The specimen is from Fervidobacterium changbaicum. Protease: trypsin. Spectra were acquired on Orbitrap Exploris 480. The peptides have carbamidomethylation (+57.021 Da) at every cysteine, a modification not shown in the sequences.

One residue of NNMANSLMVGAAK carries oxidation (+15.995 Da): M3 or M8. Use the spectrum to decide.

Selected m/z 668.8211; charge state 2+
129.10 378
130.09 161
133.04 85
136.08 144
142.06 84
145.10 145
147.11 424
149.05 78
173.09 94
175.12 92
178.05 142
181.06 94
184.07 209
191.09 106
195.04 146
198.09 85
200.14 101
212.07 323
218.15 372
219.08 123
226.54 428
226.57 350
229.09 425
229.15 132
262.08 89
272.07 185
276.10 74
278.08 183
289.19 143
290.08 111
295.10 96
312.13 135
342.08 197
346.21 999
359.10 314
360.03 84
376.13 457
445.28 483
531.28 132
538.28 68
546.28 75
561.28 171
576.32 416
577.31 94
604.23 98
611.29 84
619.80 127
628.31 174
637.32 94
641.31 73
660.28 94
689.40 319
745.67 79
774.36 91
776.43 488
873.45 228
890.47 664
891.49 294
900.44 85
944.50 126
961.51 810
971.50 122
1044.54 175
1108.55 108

Ion evidence (y8 at 776.43, y9 at 890.47 and y10 at 961.51) fits M3, not M8. Localized to M3: NNM[Oxidation]ANSLMVGAAK.

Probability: 99%
Fragment matches: y1-H2O (129.10) | y1-NH3 (130.09) | y1 (147.11) | internal M[Oxidation]A-CO (191.09) | y2-H2O (200.14) | b2-NH3 (212.07) | y2 (218.15) | internal M[Oxidation]A (219.08) | b2 (229.09) | internal NM[Oxidation] (262.08) | y3 (289.19) | b3-CH4SO (312.13) | y4 (346.21) | b3-NH3 (359.10) | b3 (376.13) | y5 (445.28) | y6 (576.32) | y7 (689.40) | y8 (776.43) | y9-NH3 (873.45) | y9 (890.47) | y10 (961.51) | y11 (1108.55)